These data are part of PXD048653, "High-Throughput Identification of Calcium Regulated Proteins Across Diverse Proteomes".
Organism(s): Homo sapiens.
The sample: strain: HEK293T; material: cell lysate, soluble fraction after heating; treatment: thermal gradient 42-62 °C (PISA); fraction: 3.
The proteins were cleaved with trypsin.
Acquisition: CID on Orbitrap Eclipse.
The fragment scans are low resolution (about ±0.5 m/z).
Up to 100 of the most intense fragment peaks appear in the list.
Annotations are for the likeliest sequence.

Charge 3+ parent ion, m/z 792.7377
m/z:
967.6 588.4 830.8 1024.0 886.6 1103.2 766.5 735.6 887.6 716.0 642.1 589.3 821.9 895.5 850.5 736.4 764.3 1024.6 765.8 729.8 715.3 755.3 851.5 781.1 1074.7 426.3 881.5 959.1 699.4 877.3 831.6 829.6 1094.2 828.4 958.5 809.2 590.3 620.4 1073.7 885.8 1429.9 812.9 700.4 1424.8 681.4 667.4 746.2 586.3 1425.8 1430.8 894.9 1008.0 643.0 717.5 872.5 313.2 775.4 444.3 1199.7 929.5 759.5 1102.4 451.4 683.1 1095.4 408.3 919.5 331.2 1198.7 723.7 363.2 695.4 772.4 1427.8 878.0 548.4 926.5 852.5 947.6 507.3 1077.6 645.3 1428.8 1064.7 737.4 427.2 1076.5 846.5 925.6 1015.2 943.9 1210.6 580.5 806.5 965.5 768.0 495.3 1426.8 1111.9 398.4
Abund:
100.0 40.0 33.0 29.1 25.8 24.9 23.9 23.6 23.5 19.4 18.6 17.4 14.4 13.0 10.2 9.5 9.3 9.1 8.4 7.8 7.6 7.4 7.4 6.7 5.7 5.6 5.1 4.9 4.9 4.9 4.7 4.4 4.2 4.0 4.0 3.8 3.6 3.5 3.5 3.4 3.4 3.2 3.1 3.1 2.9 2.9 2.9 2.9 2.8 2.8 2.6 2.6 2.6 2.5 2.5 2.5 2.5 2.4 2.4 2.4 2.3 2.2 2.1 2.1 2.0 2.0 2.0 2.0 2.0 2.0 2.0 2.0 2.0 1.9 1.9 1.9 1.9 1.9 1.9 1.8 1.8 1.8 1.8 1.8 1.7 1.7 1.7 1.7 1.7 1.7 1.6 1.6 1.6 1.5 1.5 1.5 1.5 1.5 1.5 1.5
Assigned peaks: y5+ at 588.4, y6+ at 735.6, y7+ at 850.5, y8++ at 642.1, y9+ at 1429.9, y10++ at 765.8, y11++ at 830.8, y14++ at 1024.0, b4+ at 331.2, b5+ at 444.3, b11++ at 764.3, b4-H2O+ at 313.2, b7-H2O+ at 699.4, b8-H2O+ at 828.4, b9-H2O+ at 929.5, y5+ isotope at 589.3, y6+ isotope at 736.4, y9+ isotope at 1430.8
Matches:
  TAGTIC[+57.0215]LETFK[+304.2071]DFPQMGR: 99%
Modified residues: carbamidomethylation on C6 and a TMTpro tag on K11
Formula: C98[13C]7H167N25[15N]2O31S2
Calculated mass: 2375.1938 Da
Bonds covered: 9 of 17
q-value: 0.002
Order not fixed by the main ion series: T1-T4, C6-L7, P14-R18